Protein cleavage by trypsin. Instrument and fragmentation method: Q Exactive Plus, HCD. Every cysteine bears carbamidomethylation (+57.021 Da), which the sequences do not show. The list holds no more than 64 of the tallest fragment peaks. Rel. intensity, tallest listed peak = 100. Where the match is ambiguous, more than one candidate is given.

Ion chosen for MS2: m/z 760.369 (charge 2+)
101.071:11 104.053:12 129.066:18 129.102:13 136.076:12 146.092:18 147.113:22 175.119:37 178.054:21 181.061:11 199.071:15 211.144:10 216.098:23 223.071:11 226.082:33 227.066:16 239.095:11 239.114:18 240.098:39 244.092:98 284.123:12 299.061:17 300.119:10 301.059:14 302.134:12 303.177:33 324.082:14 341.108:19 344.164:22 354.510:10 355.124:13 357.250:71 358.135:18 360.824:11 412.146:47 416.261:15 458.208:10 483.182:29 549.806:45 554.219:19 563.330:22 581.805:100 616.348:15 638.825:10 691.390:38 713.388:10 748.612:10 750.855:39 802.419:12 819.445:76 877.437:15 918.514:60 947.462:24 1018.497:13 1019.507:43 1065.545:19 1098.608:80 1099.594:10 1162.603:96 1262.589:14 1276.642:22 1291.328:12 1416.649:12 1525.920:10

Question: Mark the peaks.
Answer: y1+ +R = 175.119, y2+ +Q = 303.177, y3+ +I = 416.261, y4+ +F = 563.330, y5+ +Q = 691.390, y6+ +Q = 819.445, y7+ +V = 918.514, y8+ +M(ox) = 1065.545, y9+ +P = 1162.603, y9++ = 581.805, y10+ +N = 1276.642, y10++ = 638.825, b2+ +NE = 244.092, b3+ +N = 358.135, y6-NH3+ = 802.419, y9-CH4SO+ = 1098.608, y9-CH4SO++ = 549.806, b2-H2O+ = 226.082, b2-NH3+ = 227.066, b3-NH3+ = 341.108, a2+ = 216.098, internal PM(ox)V = 344.164, internal NPM(ox)V = 458.208, immonium Q = 101.071, immonium M = 104.053

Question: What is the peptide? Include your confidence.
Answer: NENPM(ox)VQQFIQR
Est. probability: 99%

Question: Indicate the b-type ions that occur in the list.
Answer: b2 and b3.

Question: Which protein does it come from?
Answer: Glutamate receptor (GRIA3, A0A4X1W0Q9), residues 275 to 286; it is shared, with other genes numbering 10.